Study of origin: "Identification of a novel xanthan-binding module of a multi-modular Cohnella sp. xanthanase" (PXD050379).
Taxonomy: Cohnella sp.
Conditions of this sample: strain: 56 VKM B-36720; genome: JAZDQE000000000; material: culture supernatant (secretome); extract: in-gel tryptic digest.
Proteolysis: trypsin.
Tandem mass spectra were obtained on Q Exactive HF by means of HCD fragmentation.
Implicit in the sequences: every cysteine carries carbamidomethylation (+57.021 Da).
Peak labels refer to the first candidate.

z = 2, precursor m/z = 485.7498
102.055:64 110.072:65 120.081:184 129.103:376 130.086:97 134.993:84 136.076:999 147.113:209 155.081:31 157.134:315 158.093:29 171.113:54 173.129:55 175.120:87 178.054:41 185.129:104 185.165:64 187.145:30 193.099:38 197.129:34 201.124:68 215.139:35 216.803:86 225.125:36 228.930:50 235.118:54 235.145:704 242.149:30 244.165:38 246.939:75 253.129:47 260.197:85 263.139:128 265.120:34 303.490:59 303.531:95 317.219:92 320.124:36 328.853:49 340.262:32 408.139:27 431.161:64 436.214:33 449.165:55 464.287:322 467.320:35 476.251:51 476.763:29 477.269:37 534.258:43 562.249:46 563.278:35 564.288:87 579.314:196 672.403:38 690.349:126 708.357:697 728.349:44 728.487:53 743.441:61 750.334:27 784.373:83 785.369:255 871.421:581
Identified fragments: y1 +K 147.113 | y2 +L 260.197 | y3 +G 317.219 | y4 +F 464.287 | y5 +D 579.314 | y6 +E 708.357 | y7 +Y 871.421 | y7^2 436.214 | b2 +VY 263.139 | y1-18 129.103 | y1-17 130.086 | y6-18 690.349 | a2 235.145 | int(GL) 171.113 | int(DFG) 320.124 | int(YED) 408.139 | int(EDFG) 449.165 | immonium E 102.055 | immonium F 120.081 | immonium Y 136.076
Sequence: VYEDFGLK
Posterior probability: 65%
Not ruled out: VYEDFGIK, 30%
Mass alone cannot separate the I and L versions.